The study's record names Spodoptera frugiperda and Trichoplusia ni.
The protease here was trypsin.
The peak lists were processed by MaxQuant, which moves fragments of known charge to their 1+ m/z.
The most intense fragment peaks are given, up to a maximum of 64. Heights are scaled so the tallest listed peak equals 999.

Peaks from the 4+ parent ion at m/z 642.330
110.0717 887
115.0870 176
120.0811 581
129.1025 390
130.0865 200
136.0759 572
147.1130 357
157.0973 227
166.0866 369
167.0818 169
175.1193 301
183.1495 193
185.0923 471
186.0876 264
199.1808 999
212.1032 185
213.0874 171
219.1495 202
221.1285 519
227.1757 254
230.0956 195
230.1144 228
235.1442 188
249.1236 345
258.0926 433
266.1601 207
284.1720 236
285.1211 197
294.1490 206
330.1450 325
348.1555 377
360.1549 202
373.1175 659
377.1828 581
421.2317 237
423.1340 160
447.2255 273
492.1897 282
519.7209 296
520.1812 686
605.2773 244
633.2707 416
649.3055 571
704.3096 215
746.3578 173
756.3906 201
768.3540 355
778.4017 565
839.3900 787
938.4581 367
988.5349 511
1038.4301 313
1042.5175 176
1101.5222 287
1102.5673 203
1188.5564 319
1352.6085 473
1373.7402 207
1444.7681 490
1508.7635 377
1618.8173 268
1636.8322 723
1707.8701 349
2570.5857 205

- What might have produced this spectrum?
  * LIPC[Carbamidomethyl]DFIAPAQTHNPISNGVHHK | 0.99

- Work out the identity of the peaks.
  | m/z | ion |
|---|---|
| 110.0717 | H immonium |
| 120.0811 | F immonium |
| 129.1025 | y1-H2O |
| 130.0865 | y1-NH3 |
| 147.1130 | y1 |
| 199.1808 | a2 |
| 227.1757 | b2 |
| 266.1601 | y2-H2O |
| 284.1720 | y2 |
| 373.1175 | internal-PC[Carbamidomethyl]D |
| 421.2317 | y3 |
| 423.1340 | internal-C[Carbamidomethyl]DF |
| 447.2255 | internal-DFIA |
| 633.2707 | internal-PC[Carbamidomethyl]DFI |
| 649.3055 | internal-PAQTHN |
| 704.3096 | internal-PC[Carbamidomethyl]DFIA |
| 746.3578 | b6 |
| 778.4017 | y7 |
| 988.5349 | y9 |
| 1102.5673 | y10 |
| 1618.8173 | y15-H2O |
| 1636.8322 | y15 |
| 1707.8701 | y16 |

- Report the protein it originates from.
  Glucose-6-phosphate isomerase (SFRICE_020782, A0A2H1W7Y5, Spodoptera frugiperda), residues 432 to 454 (not unique: other genes encoding it, 3).

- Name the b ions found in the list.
  b2 and b6.